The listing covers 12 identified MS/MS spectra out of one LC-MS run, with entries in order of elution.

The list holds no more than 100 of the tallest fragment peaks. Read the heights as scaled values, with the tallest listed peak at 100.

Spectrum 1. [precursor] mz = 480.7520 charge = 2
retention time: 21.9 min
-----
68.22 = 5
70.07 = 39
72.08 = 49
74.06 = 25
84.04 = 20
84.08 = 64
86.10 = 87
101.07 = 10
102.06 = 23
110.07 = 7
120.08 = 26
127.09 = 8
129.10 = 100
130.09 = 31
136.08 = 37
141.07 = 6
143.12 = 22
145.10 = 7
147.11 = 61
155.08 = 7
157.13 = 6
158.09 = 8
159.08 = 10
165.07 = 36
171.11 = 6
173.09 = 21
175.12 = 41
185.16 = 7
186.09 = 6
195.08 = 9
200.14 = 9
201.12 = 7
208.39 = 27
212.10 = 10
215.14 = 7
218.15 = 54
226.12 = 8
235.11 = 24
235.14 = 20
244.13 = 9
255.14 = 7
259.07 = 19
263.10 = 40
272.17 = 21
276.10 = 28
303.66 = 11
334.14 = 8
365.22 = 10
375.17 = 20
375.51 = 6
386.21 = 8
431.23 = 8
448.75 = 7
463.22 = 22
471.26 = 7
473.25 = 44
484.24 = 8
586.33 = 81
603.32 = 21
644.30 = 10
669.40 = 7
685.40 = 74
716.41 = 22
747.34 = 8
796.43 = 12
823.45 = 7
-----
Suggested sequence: M(+15.99)QVLSNPR (near certain)
Matched intensity: 40%
Identified fragments: 70.07 imm. P; 72.08 imm. V; 84.04 imm. Q-NH3; 86.10 imm. L/I; 101.07 imm. Q; 158.09 y_1-NH3; 175.12 y_1; 212.10 b_2-CH4SO; 255.14 y_2-NH3; 259.07 b_2-NH3; 272.17 y_2; 276.10 b_2; 375.17 b_3; 386.21 y_3; 448.75 precursor-CH4SO^2; 473.25 y_4; 586.33 y_5; 685.40 y_6; 796.43 y_7-NH3

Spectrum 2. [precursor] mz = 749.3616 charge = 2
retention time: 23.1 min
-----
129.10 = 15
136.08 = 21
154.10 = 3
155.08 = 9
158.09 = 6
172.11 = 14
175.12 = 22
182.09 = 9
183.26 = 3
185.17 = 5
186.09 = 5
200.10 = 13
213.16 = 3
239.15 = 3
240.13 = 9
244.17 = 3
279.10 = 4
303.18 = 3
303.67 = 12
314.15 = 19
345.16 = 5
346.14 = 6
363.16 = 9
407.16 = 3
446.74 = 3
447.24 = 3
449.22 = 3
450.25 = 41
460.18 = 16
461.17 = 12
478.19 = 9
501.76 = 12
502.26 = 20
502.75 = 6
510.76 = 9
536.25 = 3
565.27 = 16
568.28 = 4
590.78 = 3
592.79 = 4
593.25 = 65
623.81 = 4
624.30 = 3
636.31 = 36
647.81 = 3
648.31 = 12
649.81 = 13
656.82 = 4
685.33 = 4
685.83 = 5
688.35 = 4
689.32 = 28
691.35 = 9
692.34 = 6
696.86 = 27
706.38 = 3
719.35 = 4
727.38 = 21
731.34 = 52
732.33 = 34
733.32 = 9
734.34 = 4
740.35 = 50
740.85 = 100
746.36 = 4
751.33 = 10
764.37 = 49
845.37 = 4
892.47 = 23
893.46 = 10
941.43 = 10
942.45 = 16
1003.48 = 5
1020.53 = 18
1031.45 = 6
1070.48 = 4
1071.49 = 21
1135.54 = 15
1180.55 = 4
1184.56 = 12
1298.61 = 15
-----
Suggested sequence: QAYDQKQADFQR (near certain)
Matched intensity: 56%
Identified fragments: 136.08 imm. Y; 158.09 y_1-NH3; 172.11 a_2; 175.12 y_1; 182.09 b_2-H2O; 200.10 b_2; 279.10 int YD; 303.18 y_2; 345.16 b_3-H2O; 346.14 b_3-NH3; 363.16 b_3; 407.16 int YDQ; 446.74 y_7^2; 450.25 y_3; 460.18 b_4-H2O; 461.17 b_4-NH3; 478.19 b_4; 501.76 y_8-H2O^2; 502.26 y_8-NH3^2; 510.76 y_8^2; 565.27 y_4; 568.28 y_9^2; 636.31 y_5; 649.81 y_10^2; 685.33 y_11^2; 685.83 y_11^2+i; 734.34 b_6; 740.35 precursor-H2O^2; 740.85 precursor-NH3^2; 746.36 y_6-H2O; 764.37 y_6; 845.37 b_7-NH3; 892.47 y_7; 1003.48 y_8-NH3; 1020.53 y_8; 1031.45 b_9-NH3; 1135.54 y_9; 1298.61 y_10

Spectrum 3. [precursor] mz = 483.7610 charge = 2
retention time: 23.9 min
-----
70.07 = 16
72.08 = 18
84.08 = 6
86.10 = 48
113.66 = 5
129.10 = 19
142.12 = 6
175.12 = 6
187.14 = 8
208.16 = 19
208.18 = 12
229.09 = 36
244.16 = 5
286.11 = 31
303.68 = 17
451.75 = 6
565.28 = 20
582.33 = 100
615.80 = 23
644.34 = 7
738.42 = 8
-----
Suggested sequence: NNGVPVGPGR (very likely)
Matched intensity: 52%
Identified fragments: 70.07 imm. P; 72.08 imm. V; 175.12 y_1; 229.09 b_2; 286.11 b_3; 582.33 y_6; 738.42 y_8

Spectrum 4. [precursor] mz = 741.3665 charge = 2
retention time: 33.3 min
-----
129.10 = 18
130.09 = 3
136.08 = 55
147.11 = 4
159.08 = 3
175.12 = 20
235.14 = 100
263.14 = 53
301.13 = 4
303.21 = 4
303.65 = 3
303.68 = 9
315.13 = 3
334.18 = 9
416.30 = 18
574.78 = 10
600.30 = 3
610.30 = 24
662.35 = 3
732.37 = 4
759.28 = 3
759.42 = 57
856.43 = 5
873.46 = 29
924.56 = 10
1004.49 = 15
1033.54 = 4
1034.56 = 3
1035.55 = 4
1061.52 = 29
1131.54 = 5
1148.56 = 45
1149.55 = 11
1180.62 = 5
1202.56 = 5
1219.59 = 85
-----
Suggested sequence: YVASGMNPMDLKR (near certain)
Matched intensity: 87%
Identified fragments: 136.08 imm. Y; 159.08 int AS; 175.12 y_1; 235.14 a_2; 263.14 b_2; 303.21 y_2; 334.18 b_3; 416.30 y_3; 574.78 y_10^2; 610.30 y_11^2; 662.35 y_5; 732.37 precursor-H2O^2; 759.42 y_6; 856.43 y_7-NH3; 873.46 y_7; 1004.49 y_8; 1061.52 y_9; 1131.54 y_10-NH3; 1148.56 y_10; 1202.56 y_11-NH3; 1219.59 y_11

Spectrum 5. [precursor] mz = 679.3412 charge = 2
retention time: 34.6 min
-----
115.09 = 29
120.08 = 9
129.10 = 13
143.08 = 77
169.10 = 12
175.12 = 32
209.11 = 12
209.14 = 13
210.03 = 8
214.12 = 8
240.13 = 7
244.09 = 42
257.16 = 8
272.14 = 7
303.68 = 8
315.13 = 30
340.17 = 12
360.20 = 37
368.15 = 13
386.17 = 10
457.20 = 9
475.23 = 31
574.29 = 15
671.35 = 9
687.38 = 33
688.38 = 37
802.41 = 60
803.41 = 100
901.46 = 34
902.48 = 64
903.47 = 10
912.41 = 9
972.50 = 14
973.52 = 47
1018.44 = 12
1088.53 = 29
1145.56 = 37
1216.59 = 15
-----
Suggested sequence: AAAGDAVDLVDANR (near certain)
Matched intensity: 50%
Identified fragments: 115.09 a_2; 143.08 b_2; 175.12 y_1; 214.12 b_3; 244.09 int AGD; 315.13 int AAGD; 360.20 y_3; 368.15 b_5-H2O; 386.17 b_5; 457.20 b_6; 475.23 y_4; 574.29 y_5; 687.38 y_6; 802.41 y_7; 901.46 y_8; 972.50 y_9

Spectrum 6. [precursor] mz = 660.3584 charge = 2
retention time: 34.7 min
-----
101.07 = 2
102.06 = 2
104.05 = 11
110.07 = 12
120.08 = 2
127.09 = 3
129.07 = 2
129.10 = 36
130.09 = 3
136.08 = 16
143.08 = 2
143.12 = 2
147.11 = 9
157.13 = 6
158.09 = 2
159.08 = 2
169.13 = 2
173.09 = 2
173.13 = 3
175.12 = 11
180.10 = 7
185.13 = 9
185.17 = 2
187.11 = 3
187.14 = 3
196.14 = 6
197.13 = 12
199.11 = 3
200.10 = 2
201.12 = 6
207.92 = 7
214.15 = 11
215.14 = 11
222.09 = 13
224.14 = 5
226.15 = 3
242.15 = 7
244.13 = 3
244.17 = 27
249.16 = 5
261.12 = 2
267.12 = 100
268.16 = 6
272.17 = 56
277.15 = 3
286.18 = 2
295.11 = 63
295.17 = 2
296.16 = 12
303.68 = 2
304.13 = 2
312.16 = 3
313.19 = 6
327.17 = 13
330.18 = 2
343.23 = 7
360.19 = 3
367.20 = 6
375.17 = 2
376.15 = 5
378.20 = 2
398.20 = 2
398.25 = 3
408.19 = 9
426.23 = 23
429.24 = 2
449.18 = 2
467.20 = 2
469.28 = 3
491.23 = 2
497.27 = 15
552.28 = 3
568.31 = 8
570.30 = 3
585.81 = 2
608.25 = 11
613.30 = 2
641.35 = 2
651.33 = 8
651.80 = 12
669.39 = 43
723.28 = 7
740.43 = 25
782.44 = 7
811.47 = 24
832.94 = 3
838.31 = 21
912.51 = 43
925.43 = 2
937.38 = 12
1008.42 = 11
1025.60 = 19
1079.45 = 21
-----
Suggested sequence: MYITAAPTGAVPK (near certain)
Matched intensity: 58%
Identified fragments: 101.07 int GA-CO; 104.05 imm. M; 129.07 int GA; 129.10 y_1-H2O; 130.09 y_1-NH3; 136.08 imm. Y; 143.08 int AA; 147.11 y_1; 159.08 int TG; 169.13 int VP-CO; 173.09 int TA; 187.14 int IT-CO; 197.13 int VP; 199.11 int PT; 215.14 int IT; 226.15 y_2-H2O; 244.17 y_2; 249.16 int YI-CO; 267.12 a_2; 268.16 int AVP; 277.15 int YI; 286.18 int ITA; 295.11 b_2; 327.17 int APTG; 343.23 y_3; 360.19 int YIT-H2O; 378.20 int YIT; 408.19 b_3; 426.23 int PTGAV; 491.23 b_4-H2O; 669.39 y_7; 740.43 y_8; 811.47 y_9; 912.51 y_10; 1025.60 y_11

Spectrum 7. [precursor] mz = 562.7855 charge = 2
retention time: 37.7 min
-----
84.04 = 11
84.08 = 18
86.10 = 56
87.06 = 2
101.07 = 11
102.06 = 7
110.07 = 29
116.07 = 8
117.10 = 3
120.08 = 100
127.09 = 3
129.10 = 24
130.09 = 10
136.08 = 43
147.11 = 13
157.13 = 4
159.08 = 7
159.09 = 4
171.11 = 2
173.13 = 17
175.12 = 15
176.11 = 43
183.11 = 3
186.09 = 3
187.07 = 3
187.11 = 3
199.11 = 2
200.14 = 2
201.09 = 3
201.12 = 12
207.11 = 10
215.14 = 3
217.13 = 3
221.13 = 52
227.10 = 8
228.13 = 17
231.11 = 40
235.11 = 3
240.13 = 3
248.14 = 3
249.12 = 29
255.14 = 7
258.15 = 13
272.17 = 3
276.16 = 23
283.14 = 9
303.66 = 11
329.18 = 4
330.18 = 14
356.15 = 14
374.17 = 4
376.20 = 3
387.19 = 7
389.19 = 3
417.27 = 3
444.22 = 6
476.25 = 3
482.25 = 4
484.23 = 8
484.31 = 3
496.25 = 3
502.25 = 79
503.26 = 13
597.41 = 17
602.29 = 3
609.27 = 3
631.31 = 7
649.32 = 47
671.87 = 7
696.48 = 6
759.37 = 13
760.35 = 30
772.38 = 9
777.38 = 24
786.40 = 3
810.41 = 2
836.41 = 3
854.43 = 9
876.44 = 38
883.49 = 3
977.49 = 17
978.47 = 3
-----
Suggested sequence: FTVQFPEEK (near certain)
Matched intensity: 65%
Identified fragments: 84.04 imm. E-H2O; 84.08 imm. K-NH3; 101.07 imm. Q; 102.06 imm. E; 120.08 imm. F; 129.10 y_1-H2O; 130.09 y_1-NH3; 147.11 y_1; 173.13 int TV-CO; 183.11 int TV-H2O; 199.11 int PE-CO; 200.14 int VQ-CO; 201.12 int TV; 221.13 a_2; 227.10 int PE; 228.13 int VQ; 231.11 b_2-H2O; 249.12 b_2; 258.15 y_2-H2O; 276.16 y_2; 329.18 int TVQ; 330.18 b_3-H2O; 356.15 int PEE; 387.19 y_3-H2O; 389.19 y_6^2; 476.25 b_4; 484.23 y_4-H2O; 502.25 y_4; 631.31 y_5-H2O; 649.32 y_5; 759.37 y_6-H2O; 760.35 y_6-NH3; 777.38 y_6; 876.44 y_7; 977.49 y_8

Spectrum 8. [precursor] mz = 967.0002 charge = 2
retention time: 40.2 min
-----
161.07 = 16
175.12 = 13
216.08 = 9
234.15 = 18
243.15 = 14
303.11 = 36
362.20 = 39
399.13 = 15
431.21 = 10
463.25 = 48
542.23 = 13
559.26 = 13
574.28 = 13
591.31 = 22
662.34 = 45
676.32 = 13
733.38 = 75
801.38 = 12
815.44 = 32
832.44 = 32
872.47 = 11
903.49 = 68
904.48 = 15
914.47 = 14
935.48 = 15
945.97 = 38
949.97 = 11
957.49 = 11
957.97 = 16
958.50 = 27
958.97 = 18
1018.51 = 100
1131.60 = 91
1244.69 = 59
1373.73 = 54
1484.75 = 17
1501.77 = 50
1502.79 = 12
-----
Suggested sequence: (+42.01)-M(+15.99)NKQELIDAVAAQTGASK (very likely)
Matched intensity: 73%
Identified fragments: 234.15 y_2; 243.15 int NK; 362.20 y_4; 463.25 y_5; 542.23 b_4-H2O; 574.28 y_6-NH3; 591.31 y_6; 662.34 y_7; 733.38 y_8; 815.44 y_16^2; 832.44 y_9; 872.47 y_17^2; 903.49 y_10; 957.97 precursor-H2O^2; 1018.51 y_11; 1131.60 y_12; 1244.69 y_13; 1373.73 y_14; 1484.75 y_15-NH3; 1501.77 y_15

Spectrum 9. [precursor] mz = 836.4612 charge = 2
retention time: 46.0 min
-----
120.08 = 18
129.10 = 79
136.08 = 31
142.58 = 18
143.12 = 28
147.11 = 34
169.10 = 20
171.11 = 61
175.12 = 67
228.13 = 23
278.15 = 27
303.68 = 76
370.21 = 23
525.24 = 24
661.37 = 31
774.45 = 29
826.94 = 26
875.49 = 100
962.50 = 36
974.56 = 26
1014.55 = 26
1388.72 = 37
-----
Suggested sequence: VALGGDGQVTLGNIVMK (near certain)
Matched intensity: 57%
Identified fragments: 129.10 y_1-H2O; 143.12 a_2; 147.11 y_1; 171.11 b_2; 228.13 int QV; 278.15 y_2; 661.37 y_6; 774.45 y_7; 875.49 y_8; 974.56 y_9; 1388.72 y_14

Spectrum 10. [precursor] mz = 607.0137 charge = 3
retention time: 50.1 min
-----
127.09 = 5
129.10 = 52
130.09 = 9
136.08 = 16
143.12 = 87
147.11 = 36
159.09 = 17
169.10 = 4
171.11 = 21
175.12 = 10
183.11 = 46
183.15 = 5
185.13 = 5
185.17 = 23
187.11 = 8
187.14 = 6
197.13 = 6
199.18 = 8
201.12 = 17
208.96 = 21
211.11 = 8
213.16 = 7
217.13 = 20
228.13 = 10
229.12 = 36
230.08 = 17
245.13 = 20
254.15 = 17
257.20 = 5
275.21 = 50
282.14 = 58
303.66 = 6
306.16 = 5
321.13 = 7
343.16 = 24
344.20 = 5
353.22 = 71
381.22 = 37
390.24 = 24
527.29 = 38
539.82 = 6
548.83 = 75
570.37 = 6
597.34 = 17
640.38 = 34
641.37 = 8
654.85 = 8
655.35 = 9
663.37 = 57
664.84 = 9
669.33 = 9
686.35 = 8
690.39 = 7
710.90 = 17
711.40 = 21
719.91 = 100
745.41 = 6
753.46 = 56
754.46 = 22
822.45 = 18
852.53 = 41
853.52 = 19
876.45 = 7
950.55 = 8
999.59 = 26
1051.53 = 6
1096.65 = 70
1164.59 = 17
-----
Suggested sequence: (-17.03)-QVAVLDNPFVLLHDKK (near certain)
Matched intensity: 82%
Identified fragments: 129.10 y_1-H2O; 130.09 y_1-NH3; 143.12 int VA-CO; 147.11 y_1; 171.11 int VA; 183.11 a_2; 185.17 int VL-CO; 187.11 y_3-NH3^2; 201.12 int LD-CO; 211.11 b_2; 213.16 int VL; 217.13 int PF-CO; 229.12 int LD; 230.08 int DN; 245.13 int PF; 254.15 a_3; 257.20 y_2-H2O; 275.21 y_2; 282.14 b_3; 343.16 int LDN; 344.20 int PFV; 353.22 a_4; 381.22 b_4; 390.24 y_3; 527.29 y_4; 539.82 y_9-H2O^2; 548.83 y_9^2; 597.34 y_10-NH3^2; 640.38 y_5; 654.85 y_11-NH3^2; 655.35 y_11-NH3^2+i; 663.37 y_11^2; 710.90 y_12-H2O^2; 711.40 y_12-NH3^2; 719.91 y_12^2; 753.46 y_6; 852.53 y_7; 999.59 y_8; 1096.65 y_9

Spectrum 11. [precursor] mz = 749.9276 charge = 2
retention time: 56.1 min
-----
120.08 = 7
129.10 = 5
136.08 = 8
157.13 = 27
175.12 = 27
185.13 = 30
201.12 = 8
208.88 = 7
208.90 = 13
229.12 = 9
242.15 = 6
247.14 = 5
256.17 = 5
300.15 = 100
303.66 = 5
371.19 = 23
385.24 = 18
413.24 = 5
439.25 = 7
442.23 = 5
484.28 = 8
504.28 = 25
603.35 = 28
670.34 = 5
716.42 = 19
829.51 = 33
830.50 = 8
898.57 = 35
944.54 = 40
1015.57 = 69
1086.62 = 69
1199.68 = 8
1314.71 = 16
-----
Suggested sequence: LADLAADLLVSLER (near certain)
Matched intensity: 84%
Identified fragments: 157.13 a_2; 175.12 y_1; 185.13 b_2; 201.12 int SL; 229.12 int DL; 256.17 int LAA; 300.15 b_3; 371.19 int ADLA; 385.24 a_4; 413.24 b_4; 484.28 b_5; 504.28 y_4; 603.35 y_5; 670.34 b_7; 716.42 y_6; 829.51 y_7; 944.54 y_8; 1015.57 y_9; 1086.62 y_10; 1199.68 y_11; 1314.71 y_12

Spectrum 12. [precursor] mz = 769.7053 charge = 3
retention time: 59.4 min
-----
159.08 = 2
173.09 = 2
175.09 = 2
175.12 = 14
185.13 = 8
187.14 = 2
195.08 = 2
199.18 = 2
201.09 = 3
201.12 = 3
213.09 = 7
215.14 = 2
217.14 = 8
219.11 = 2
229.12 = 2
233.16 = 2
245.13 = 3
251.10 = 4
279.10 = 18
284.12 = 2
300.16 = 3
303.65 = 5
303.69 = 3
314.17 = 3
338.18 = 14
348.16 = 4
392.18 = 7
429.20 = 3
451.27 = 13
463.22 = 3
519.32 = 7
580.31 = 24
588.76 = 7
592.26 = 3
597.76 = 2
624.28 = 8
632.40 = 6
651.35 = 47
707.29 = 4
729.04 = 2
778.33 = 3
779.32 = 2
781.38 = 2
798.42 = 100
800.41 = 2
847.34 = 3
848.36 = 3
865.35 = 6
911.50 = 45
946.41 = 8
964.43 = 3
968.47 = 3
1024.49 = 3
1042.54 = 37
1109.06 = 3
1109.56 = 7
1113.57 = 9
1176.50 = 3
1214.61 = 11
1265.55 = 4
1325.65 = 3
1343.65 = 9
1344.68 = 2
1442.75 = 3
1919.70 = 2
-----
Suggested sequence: YDLAEDASVETAMIFAELYR (near certain)
Matched intensity: 83%
Identified fragments: 159.08 int AS; 173.09 int TA; 175.12 y_1; 185.13 int LA; 201.09 int AE; 201.12 int DL-CO; 217.14 int MI-CO; 219.11 int FA; 229.12 int DL; 245.13 int MI; 251.10 a_2; 279.10 b_2; 300.16 int DLA; 314.17 int LAE; 338.18 y_2; 348.16 int FAE; 392.18 b_3; 429.20 int DLAE; 451.27 y_3; 463.22 b_4; 580.31 y_4; 592.26 b_5; 651.35 y_5; 707.29 b_6; 778.33 b_7; 781.38 y_6-NH3; 798.42 y_6; 847.34 b_8-H2O; 865.35 b_8; 911.50 y_7; 946.41 b_9-H2O; 964.43 b_9; 1042.54 y_8; 1113.57 y_9; 1176.50 b_11-H2O; 1214.61 y_10; 1265.55 b_12; 1325.65 y_11-H2O; 1343.65 y_11; 1442.75 y_12

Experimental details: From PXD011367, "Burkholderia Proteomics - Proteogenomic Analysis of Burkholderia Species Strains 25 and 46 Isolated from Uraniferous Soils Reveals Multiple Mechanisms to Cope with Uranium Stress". Species: Burkholderia sp. H5.7(2011). Sample conditions: strain: SRS-46; genome: SAMN08567954; material: cells; treatment: uranyl nitrate; dose: 1000 µM uranium; time: 1 day; medium: 4 M medium with 0.04% yeast extract. Cleaved with trypsin. Instrument | Q Exactive.